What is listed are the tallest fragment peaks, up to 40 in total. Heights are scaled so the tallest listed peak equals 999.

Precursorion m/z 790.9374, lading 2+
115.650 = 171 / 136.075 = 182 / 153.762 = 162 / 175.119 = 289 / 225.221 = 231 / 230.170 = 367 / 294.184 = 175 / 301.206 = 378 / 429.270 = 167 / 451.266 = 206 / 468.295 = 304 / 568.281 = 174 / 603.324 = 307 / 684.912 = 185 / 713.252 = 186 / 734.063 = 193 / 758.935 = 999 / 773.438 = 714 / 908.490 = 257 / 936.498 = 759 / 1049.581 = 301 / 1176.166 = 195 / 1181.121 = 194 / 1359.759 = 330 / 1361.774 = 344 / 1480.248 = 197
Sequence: [TMT6plex]-AQSSLGYIPLM[Oxidation]R (confidence 0.99)
Modified residues: a TMT 6/10/11-plex tag on the N-terminus and oxidation on M11
Molecular formula: C67[13C]4H118N17[15N]O20S
Calculated monoisotopic mass: 1579.8595 Da
Mass error: +0.5 ppm
Share of listed intensity explained: 60%
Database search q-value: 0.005
Protein match: Serine/threonine-protein kinase D2 (PRKD2, Q9BZL6)
Location: 372-383
Identified fragments:
115.650 = 171 ? / 136.075 = 182 imm(Y) / 153.762 = 162 ? / 175.119 = 289 y1 / 225.221 = 231 ? / 230.170 = 367 tag ion / 294.184 = 175 ? / 301.206 = 378 b1 / 429.270 = 167 b2 / 451.266 = 206 ? / 468.295 = 304 y4-CH4SO / 568.281 = 174 ? / 603.324 = 307 b4 / 684.912 = 185 ? / 713.252 = 186 ? / 734.063 = 193 ? / 758.935 = 999 p-CH4SO++ / 773.438 = 714 b6 / 908.490 = 257 ? / 936.498 = 759 b7 / 1049.581 = 301 b8 / 1176.166 = 195 ? / 1181.121 = 194 ? / 1359.759 = 330 ? / 1361.774 = 344 ? / 1480.248 = 197 ?

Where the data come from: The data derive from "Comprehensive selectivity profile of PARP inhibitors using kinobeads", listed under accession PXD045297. The origin of the sample is Homo sapiens. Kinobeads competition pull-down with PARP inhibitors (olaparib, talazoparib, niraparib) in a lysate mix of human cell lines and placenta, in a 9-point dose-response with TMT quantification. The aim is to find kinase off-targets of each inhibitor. Sample conditions: material: lysate mix of HEK293, K-562, HepG2 cells and placenta; method: kinobeads pull-down, TMT labelled. The sample was digested using trypsin.